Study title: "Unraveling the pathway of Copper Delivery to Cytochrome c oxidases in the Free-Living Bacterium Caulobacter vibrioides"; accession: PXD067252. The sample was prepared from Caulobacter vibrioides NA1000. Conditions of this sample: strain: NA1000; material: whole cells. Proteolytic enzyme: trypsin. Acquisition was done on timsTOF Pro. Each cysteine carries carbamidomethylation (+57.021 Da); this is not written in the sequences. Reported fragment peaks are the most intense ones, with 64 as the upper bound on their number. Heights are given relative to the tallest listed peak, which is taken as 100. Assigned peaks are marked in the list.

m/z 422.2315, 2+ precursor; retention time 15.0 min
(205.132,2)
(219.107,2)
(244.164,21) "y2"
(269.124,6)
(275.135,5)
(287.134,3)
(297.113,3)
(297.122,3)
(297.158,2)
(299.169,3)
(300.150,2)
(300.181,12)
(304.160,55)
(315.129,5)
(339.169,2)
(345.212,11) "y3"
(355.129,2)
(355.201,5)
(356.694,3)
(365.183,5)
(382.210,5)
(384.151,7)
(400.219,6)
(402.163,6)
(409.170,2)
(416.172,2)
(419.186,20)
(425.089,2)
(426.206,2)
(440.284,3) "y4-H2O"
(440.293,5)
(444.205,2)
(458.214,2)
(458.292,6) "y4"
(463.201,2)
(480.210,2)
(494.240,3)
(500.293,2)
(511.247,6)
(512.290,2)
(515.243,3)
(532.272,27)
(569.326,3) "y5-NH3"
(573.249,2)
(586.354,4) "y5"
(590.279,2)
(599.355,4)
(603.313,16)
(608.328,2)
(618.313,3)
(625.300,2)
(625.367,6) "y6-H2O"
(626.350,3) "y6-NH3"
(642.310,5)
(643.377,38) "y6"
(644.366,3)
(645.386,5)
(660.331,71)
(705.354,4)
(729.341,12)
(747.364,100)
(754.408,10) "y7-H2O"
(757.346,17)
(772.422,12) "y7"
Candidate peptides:
#1 AEGQLTPK 99%
PTMs: none | Molecular formula: C36H62N10O13 | Calculated monoisotopic mass: 842.4498 Da | Precursor error: -1.6 ppm | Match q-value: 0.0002 | Source protein: 3-amino-5-hydroxybenzoic acid synthase family (CCNA_03726, A0A0H3CCY7) | Taxon: Caulobacter vibrioides | Order not fixed by the main ion series: P7-K8